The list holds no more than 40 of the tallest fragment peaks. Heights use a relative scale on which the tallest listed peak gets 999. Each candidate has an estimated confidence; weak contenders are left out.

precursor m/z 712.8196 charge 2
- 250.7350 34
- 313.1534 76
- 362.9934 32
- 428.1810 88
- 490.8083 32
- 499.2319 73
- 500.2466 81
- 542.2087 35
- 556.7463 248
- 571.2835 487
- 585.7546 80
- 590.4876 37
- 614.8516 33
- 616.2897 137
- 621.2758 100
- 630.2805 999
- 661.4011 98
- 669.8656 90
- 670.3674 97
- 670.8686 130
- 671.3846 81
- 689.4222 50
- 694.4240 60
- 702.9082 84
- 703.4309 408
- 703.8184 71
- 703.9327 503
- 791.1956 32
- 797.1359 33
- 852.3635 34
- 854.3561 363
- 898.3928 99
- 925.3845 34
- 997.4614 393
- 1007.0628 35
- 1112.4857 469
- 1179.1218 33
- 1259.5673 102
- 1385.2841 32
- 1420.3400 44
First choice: RDLDAPDDVDFF (confidence 0.99)
PTMs: none
Elemental formula: C63H89N15O23
Precursor error: -0.7 ppm
Intensity explained: 60%
Protein's organism: Homo sapiens
Neutral mass: 1423.625 Da
Marked peaks: 313.1534: y2+ | 428.1810: y3+ | 854.3561: y7+ | 500.2466: b4+ | 571.2835: b5+ | 898.3928: b8+ | 997.4614: b9+ | 499.2319: b9++ | 1112.4857: b10+ | 556.7463: b10++ | 630.2805: b11++ | 621.2758: b11-H2O++ | 703.8184: precursor-H2O++ | 542.2087: int PDDVD

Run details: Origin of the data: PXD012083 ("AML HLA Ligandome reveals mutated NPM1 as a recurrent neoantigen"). The sample is from Homo sapiens. The sample: material: peripheral blood mononuclear cells; clinical group: acute myeloid leukemia; extract: HLA-bound peptides (immunoprecipitation). Sample preparation did not include digestion with a protease. Fragmentation used: CID.